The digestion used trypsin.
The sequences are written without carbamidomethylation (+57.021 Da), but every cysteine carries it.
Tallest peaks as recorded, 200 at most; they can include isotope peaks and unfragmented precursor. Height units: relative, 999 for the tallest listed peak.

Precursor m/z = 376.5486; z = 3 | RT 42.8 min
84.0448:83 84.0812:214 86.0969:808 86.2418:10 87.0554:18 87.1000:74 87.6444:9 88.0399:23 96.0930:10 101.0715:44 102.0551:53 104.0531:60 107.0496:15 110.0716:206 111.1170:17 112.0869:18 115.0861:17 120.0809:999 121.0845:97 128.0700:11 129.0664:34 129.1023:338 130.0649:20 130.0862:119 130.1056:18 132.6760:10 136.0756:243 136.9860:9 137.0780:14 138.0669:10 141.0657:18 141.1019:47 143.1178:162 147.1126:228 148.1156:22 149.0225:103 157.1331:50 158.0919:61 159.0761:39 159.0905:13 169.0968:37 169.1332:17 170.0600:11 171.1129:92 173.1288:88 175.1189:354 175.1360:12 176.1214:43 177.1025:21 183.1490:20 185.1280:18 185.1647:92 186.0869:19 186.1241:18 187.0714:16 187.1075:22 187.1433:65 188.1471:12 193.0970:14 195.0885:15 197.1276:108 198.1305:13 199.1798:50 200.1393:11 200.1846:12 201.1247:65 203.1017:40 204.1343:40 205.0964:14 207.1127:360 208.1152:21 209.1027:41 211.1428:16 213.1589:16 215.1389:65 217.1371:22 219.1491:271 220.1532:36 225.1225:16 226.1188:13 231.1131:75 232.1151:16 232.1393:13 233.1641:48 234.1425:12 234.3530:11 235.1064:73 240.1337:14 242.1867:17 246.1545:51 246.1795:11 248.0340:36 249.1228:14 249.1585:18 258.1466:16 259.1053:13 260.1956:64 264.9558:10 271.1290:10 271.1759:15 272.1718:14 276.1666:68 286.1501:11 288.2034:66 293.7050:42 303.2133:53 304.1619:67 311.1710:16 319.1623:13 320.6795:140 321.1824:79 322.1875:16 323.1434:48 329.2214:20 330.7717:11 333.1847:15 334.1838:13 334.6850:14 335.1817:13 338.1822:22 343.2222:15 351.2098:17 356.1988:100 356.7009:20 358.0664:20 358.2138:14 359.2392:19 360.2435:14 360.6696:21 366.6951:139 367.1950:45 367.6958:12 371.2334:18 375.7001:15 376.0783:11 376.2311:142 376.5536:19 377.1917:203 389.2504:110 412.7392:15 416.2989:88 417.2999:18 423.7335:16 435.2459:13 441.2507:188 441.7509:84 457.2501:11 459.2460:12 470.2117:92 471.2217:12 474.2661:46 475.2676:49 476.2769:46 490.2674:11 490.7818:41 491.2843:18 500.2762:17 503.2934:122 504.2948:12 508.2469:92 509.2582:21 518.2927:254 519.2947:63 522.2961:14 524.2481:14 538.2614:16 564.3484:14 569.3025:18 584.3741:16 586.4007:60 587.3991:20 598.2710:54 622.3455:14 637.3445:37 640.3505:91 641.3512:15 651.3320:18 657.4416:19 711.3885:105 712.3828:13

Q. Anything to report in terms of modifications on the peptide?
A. Negative.

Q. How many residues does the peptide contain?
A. 10 residues long.

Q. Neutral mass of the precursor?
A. 1126.624 Da, obtained as 3 × (m/z − 1.00728).

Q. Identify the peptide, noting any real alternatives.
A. FVGLAHNTLR 99%

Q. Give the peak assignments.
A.
86.10  immonium L/I
87.06  immonium N
87.10  immonium L/I 13C
110.07  immonium H
112.09  immonium R-NH3
120.08  immonium F
121.08  immonium F 13C
143.12  int. GL-CO
157.13  int. LA-CO
158.09  y1-NH3
171.11  int. GL
175.12  y1
176.12  y1 13C
185.13  int. LA
186.12  y3-H2O++
187.14  int. TL-CO
188.15  int. TL-CO 13C
197.13  int. TL-H2O
198.13  int. TL-H2O 13C
209.10  int. AH
215.14  int. TL
219.15  a2
220.15  a2 13C
271.18  y2-NH3
276.17  a3
288.20  y2
304.16  b3
320.68  y5++
321.18  y5++ 13C
322.19  int. LAH
323.14  int. AHN
356.20  y6++
356.70  y6++ 13C
389.25  y3
412.74  y7++
441.25  y8++
441.75  y8++ 13C
490.78  y9++
491.28  y9++ 13C
503.29  y4
504.29  y4 13C
622.35  y5-H2O
640.35  y5
641.35  y5 13C
711.39  y6

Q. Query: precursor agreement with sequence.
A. We calculate m/z 376.5489, so the error is -0.7 ppm.

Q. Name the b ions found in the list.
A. b3.

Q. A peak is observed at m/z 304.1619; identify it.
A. The annotation at m/z 304.1619 is b3, which stands for the first 3 residues (FVG), charge 1+.